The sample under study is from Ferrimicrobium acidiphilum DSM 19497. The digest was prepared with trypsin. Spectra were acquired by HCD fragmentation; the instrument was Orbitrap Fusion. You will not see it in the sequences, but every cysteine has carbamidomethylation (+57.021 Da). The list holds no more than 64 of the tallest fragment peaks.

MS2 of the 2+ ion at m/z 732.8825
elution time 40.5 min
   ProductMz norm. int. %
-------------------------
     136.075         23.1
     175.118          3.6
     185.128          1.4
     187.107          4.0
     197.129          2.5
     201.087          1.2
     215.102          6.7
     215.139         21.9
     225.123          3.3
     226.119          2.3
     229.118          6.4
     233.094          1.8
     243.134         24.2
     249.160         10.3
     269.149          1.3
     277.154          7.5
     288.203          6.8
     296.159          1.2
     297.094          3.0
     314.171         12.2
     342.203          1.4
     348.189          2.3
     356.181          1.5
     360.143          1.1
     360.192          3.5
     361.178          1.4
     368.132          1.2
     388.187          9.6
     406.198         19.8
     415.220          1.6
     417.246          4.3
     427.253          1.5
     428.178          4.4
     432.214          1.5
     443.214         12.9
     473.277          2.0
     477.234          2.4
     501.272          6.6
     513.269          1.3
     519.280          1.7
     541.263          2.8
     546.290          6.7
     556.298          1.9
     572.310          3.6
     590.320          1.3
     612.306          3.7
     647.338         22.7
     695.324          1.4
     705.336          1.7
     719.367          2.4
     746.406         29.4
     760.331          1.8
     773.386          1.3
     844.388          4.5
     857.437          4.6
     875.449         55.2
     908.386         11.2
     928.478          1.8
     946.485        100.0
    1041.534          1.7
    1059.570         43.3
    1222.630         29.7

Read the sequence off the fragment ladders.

In neutral form, the 2+ precursor at m/z 732.8825 has a mass of 1463.750 Da.

The y ladder begins at 19.018 (water plus a proton) and is read from the C-terminus:
y1 175.118: +156.100 = R
y2 288.203: +113.085 = L/I
y3 417.246: +129.043 = E
y4 546.290: +129.044 = E
y5 647.338: +101.048 = T
y6 746.406: +99.068 = V
y7 875.449: +129.043 = E
y8 946.485: +71.036 = A
y9 1059.570: +113.085 = L/I
y10 1222.630: +163.060 = Y
MH+ exceeds the last y ion by 242.13, corresponding to a gap, perhaps E + L/I, or K + N

b series from the N-terminal end, starting value H+ (1.007):
b2 243.134: +242.127 = a gap, perhaps E + L/I, or K + N
b3 406.198: +163.064 = Y
b4 519.280: +113.082 = L/I
b5 590.320: +71.040 = A
b6 719.367: +129.047 = E

That gives [242.127 Da]YLAEVTEELR; these steps do not settle the rest. Mass does not tell L from I, so L stands for either.

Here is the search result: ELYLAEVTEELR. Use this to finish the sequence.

EL weighs 242.127, for the gap of 242.127.
Whole peptide: calculated 1463.751 Da, measured 1463.750.

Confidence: 0.99
Ions assigned: immonium Y at 136.08, y1+ at 175.12, int(LA) at 185.13, int(AE) at 201.09, a2+ at 215.14, b2-H2O+ at 225.12, int(EV) at 229.12, b2+ at 243.13, int(LY-CO) at 249.16, int(LY) at 277.15, y2+ at 288.20, int(LAE-H2O) at 296.16, int(LAE) at 314.17, int(YLA) at 348.19, int(TEE) at 360.14, b3-H2O+ at 388.19, b3+ at 406.20, y3+ at 417.25, int(YLAE) at 477.23, b4-H2O+ at 501.27, b4+ at 519.28, y4+ at 546.29, b5-H2O+ at 572.31, b5+ at 590.32, y5+ at 647.34, b6+ at 719.37, y6+ at 746.41, y7-H2O+ at 857.44, y7+ at 875.45, y8-H2O+ at 928.48, y8+ at 946.49, y9+ at 1059.57, y10+ at 1222.63